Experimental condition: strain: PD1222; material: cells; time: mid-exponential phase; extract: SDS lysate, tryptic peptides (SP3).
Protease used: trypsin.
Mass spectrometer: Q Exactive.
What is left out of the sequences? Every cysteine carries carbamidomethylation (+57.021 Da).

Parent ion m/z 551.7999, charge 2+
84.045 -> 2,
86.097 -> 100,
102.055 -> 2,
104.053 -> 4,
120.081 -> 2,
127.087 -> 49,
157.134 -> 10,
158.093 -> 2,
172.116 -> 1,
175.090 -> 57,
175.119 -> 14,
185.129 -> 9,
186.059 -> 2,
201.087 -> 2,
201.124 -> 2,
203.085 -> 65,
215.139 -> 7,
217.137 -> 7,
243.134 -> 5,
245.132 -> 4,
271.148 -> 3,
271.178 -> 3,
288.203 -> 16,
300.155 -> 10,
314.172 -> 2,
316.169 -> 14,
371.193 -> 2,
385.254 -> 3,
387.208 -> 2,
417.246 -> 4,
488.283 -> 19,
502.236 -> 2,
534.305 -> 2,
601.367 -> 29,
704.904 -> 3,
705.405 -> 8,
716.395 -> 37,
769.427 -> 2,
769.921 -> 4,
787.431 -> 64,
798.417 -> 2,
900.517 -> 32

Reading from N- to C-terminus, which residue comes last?
Arginine [R].

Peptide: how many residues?
Number of residues: 10.

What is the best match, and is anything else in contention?
1. AMIADIAELR (very high, 99%)

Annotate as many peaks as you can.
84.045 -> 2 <Imm-E-H2O>,
86.097 -> 100 <Imm-L/I>,
102.055 -> 2 <Imm-E>,
104.053 -> 4 <Imm-M>,
120.081 -> 2 <n/a>,
127.087 -> 49 <n/a>,
157.134 -> 10 <IA-CO internal>,
158.093 -> 2 <y1-NH3>,
172.116 -> 1 <n/a>,
175.090 -> 57 <a2>,
175.119 -> 14 <y1>,
185.129 -> 9 <IA internal>,
186.059 -> 2 <n/a>,
201.087 -> 2 <AE internal>,
201.124 -> 2 <n/a>,
203.085 -> 65 <b2>,
215.139 -> 7 <EL-CO internal>,
217.137 -> 7 <MI-CO internal>,
243.134 -> 5 <EL internal>,
245.132 -> 4 <MI internal>,
271.148 -> 3 <n/a>,
271.178 -> 3 <y2-NH3>,
288.203 -> 16 <y2>,
300.155 -> 10 <IAD internal>,
314.172 -> 2 <IAE internal>,
316.169 -> 14 <b3>,
371.193 -> 2 <ADIA internal>,
385.254 -> 3 <n/a>,
387.208 -> 2 <b4>,
417.246 -> 4 <y3>,
488.283 -> 19 <y4>,
502.236 -> 2 <b5>,
534.305 -> 2 <n/a>,
601.367 -> 29 <y5>,
704.904 -> 3 <n/a>,
705.405 -> 8 <n/a>,
716.395 -> 37 <y6>,
769.427 -> 2 <y7-H2O>,
769.921 -> 4 <n/a>,
787.431 -> 64 <y7>,
798.417 -> 2 <n/a>,
900.517 -> 32 <y8>

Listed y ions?
y1, y2, y3, y4, y5, y6, y7 and y8.